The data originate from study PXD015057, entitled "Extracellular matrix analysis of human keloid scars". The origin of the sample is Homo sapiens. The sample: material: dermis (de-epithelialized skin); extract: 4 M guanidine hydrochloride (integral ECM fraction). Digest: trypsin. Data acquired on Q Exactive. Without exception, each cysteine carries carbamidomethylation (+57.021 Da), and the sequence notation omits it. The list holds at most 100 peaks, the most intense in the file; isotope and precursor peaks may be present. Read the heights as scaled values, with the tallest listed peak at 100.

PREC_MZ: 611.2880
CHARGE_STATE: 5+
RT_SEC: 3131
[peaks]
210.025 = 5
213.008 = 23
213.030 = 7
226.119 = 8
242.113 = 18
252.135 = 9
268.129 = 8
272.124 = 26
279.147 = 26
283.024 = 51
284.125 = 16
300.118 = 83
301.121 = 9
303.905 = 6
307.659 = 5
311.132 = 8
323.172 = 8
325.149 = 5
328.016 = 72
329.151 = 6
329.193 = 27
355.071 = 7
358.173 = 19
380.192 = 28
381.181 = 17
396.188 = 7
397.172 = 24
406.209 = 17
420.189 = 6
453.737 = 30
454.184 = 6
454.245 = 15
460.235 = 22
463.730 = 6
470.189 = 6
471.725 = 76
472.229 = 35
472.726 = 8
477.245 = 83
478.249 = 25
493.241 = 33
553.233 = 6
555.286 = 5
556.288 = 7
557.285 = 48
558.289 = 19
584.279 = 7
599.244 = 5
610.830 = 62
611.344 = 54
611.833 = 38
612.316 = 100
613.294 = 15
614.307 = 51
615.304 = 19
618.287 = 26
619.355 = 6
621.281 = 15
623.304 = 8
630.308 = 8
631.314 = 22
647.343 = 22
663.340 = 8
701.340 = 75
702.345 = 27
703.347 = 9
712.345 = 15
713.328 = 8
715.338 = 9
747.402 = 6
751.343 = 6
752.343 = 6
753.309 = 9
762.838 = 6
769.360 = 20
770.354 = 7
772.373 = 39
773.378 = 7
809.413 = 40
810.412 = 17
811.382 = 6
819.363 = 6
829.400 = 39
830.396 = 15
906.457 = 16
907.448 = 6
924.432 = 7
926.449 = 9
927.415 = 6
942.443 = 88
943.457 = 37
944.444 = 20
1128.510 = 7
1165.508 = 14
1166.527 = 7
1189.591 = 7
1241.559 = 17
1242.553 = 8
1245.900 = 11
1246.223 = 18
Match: GLP(+15.99)GPPGAPGPQGFQGPPGEP(+15.99)GEP(+15.99)GASGPMGPR
Certainty: 0.15
Other candidates: GLPGPPGAP(+15.99)GPQGFQGPPGEP(+15.99)GEP(+15.99)GASGPMGPR 0.10; GLPGPPGAPGPQGFQGPP(+15.99)GEP(+15.99)GEP(+15.99)GASGPMGPR 0.05
These differ only in where the modification sits.
Neutral mass: 3051.404 Da
Peaks accounted for, assuming the first: y10 (942.44), PPGAPG internal (477.25), GEP(+15.99) internal (300.12), y10++ (471.73), y7 (701.34), y6 (614.31), y5 (557.29), y8 (772.37), y9 (829.40), y10++ isotope (472.23), P(+15.99)GPPGA internal (493.24), PGPQ internal (380.19), y3 (329.19), y7 isotope (702.35), y5++ (279.15), PPGAPG internal isotope (478.25), PGEP(+15.99) internal (397.17), y4 (460.24), y5 isotope (558.29), P(+15.99)GA internal (242.11), y13 (1241.56), PGE internal (284.13), y13++ (621.28), y7 2nd isotope (703.35), GPP internal (252.14), GEP(+15.99) internal isotope (301.12), y10++ 2nd isotope (472.73), P(+15.99)GP internal (268.13), b4-H2O (323.17), y13 isotope (1242.55), PGA internal (226.12), b8 (663.34), y10-H2O (924.43), PGPQGF internal (584.28), y12 (1128.51), y8 isotope (773.38), P(+15.99)GEP(+15.99)G internal (470.19), y16++ (762.84), y6++ (307.66)